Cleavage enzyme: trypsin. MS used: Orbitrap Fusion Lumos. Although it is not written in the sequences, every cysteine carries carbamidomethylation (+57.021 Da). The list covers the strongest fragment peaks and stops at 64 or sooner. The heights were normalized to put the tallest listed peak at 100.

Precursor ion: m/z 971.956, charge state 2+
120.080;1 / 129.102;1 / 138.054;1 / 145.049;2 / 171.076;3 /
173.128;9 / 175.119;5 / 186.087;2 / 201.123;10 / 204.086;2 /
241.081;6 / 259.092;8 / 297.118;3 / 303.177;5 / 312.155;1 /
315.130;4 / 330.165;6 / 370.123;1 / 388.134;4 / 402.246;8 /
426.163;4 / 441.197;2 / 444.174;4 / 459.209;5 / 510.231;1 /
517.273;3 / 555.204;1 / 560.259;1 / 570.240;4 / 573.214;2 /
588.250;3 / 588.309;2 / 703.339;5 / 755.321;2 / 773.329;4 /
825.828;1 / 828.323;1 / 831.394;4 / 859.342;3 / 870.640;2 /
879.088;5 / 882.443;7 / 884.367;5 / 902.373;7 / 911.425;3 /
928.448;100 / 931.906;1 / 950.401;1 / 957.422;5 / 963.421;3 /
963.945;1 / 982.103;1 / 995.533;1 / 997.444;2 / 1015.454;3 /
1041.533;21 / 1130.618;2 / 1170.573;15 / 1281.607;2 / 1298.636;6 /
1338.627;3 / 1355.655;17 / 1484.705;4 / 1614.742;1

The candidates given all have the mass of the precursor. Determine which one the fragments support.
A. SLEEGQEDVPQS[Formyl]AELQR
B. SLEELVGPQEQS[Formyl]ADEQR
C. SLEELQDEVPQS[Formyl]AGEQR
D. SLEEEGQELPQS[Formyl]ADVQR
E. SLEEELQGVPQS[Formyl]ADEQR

Candidate D: SLEEEGQELPQS[Formyl]ADVQR. Matches among the b and y ions: 9 for A, 7 for B, 7 for C, 20 for D and 9 for E.

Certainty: 0.90
Fragment annotation:
* 173.128 = a2
* 175.119 = y1
* 186.087 = int. GQ
* 201.123 = b2
* 241.081 = int. EE-18
* 259.092 = int. EE
* 297.118 = int. EGQ-18
* 303.177 = y2
* 312.155 = b3-18
* 315.130 = int. EGQ
* 330.165 = b3
* 370.123 = int. EEE-18
* 388.134 = int. EEE
* 402.246 = y3
* 441.197 = b4-18
* 444.174 = int. EEGQ
* 459.209 = b4
* 517.273 = y4
* 560.259 = a5
* 570.240 = b5-18
* 588.250 = b5
* 588.309 = y5
* 703.339 = y6
* 755.321 = b7-18
* 773.329 = b7
* 831.394 = y7
* 884.367 = b8-18
* 902.373 = b8
* 911.425 = y8-17
* 928.448 = y8
* 997.444 = b9-18
* 1015.454 = b9
* 1041.533 = y9
* 1170.573 = y10
* 1281.607 = y11-17
* 1298.636 = y11
* 1338.627 = y12-17
* 1355.655 = y12
* 1484.705 = y13